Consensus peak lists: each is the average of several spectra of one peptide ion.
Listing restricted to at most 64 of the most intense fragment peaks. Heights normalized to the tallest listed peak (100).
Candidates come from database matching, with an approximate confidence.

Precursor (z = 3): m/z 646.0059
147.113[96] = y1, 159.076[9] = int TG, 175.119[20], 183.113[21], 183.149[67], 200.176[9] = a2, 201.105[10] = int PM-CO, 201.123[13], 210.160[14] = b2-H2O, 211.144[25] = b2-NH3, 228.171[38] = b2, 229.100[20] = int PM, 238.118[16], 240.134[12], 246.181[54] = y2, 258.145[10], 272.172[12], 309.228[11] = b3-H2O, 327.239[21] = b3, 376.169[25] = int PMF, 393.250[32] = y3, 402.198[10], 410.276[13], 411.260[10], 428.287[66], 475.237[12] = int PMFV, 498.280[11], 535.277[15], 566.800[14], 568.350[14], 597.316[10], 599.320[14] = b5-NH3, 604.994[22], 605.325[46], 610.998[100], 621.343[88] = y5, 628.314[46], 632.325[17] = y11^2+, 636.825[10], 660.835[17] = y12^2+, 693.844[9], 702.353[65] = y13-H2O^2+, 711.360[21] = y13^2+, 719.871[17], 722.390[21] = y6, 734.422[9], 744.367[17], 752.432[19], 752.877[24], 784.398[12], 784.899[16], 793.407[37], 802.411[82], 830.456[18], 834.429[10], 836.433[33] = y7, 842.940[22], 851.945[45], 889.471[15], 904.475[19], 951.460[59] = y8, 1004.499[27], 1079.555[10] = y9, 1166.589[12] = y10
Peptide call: KVVM[+57.0215]TGPSKDNTPMFVK - 99%
Mods: carbamidomethylation on M4; Formula: C85H142N22O25S2; Monoisotopic mass: 1934.9958 Da; Matched intensity: 43%

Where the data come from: The sample comes from Escherichia coli. The fragments were produced by HCD.